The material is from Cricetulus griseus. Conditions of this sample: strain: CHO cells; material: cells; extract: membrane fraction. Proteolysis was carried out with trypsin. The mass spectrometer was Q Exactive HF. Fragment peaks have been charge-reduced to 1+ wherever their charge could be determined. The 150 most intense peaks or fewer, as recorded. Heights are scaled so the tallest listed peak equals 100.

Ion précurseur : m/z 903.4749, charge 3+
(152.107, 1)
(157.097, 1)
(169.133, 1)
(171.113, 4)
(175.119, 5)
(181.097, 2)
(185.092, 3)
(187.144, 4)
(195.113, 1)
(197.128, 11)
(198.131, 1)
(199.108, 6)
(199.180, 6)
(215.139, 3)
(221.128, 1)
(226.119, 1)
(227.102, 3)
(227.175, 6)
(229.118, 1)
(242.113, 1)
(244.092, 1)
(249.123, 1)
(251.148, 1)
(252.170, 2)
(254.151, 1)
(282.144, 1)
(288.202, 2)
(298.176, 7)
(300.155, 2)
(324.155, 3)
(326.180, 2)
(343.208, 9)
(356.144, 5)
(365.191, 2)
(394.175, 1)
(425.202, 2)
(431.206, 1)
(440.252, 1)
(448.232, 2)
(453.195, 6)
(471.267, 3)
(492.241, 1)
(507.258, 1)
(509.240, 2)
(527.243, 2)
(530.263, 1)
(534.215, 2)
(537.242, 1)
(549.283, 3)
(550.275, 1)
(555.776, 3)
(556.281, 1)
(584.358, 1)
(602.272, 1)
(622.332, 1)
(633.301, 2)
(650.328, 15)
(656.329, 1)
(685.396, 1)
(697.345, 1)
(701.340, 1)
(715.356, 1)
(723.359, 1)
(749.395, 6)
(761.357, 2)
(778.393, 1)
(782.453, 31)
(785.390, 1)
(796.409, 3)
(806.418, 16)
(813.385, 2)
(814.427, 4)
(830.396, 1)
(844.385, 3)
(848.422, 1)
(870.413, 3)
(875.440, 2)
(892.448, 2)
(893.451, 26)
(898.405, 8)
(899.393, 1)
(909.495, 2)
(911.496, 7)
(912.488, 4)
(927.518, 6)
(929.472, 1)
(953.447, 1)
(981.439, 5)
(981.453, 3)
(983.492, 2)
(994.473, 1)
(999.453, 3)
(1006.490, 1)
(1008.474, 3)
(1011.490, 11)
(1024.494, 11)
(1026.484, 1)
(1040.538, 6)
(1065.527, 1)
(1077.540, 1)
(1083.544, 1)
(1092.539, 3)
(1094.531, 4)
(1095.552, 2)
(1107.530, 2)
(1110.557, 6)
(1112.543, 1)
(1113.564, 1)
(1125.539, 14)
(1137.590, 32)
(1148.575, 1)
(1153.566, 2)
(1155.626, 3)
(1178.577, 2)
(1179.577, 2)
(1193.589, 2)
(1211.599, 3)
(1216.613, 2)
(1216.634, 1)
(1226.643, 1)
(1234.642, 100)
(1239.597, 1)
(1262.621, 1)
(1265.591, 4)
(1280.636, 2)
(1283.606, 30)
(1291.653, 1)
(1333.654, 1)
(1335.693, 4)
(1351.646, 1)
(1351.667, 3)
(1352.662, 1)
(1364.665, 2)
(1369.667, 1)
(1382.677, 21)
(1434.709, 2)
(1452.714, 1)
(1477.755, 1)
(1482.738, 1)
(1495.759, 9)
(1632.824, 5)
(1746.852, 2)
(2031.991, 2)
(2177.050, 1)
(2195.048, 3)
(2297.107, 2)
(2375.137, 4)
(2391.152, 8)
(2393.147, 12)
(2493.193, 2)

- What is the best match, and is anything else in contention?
  LLVGSTDQLLDAFTPPEEPTLQPAR
Confidence: 99%

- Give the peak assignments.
  175.119 -> y1, 199.180 -> a2, 227.175 -> b2, 300.155 -> int LDA, 324.155 -> int PPE, 326.180 -> y3-17, 343.208 -> y3, 356.144 -> int PEE, 425.202 -> int TPPE, 440.252 -> int PTLQ, 453.195 -> int PPEE, 471.267 -> y4, 685.396 -> y6, 782.453 -> y7, 814.427 -> b8, 911.496 -> y8, 927.518 -> b9, 1040.538 -> y9, 1137.590 -> y10, 1155.626 -> b11, 1216.634 -> y11-18, 1234.642 -> y11, 1335.693 -> y12

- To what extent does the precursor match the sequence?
  Theoretical m/z = 903.4762, thus error = -1.5 ppm.

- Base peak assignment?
  The annotation at m/z 1234.642 is y11, which stands for the last 11 residues (PPEEPTLQPAR), charge 1+.

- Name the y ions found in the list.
  y1, y3, y4, y6, y7, y8, y9, y10, y11 and y12.